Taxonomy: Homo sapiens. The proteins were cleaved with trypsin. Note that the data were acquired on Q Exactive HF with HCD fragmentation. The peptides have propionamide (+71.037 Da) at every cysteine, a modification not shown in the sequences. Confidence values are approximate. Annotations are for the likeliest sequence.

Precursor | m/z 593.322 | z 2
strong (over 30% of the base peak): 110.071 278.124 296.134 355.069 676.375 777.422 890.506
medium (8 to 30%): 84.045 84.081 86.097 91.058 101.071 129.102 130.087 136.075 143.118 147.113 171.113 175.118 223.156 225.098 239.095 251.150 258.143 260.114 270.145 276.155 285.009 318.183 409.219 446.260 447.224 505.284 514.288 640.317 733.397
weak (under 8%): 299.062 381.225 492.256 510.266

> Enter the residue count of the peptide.
Length: 11 residues.

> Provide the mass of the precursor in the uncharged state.
1184.629 Da, calculated as (m/z − 1.00728) × 2.

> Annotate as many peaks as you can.
86.097 L/I immonium
110.071 H immonium
136.075 Y immonium
143.118 internal AV-CO
171.113 internal AV
175.118 y1
223.156 internal HL-CO
225.098 internal SH
251.150 internal HL
270.145 internal TPA
278.124 b3-H2O
296.134 b3
381.225 a4
409.219 b4
492.256 b5-H2O
505.284 y9-H2O(2+)
510.266 b5
514.288 y9(2+)
676.375 y6
777.422 b8
890.506 y8

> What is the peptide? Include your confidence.
ASHLTPAVYAR
Confidence in the match: 99%

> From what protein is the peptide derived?
Creatine kinase U-type, mitochondrial (CKMT1A, P12532), residues 64 to 74.

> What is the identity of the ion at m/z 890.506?
m/z 890.506 represents y8, namely the last 8 residues (LTPAVYAR), charge 1+.

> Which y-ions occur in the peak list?
y1, y6, y8 and y9.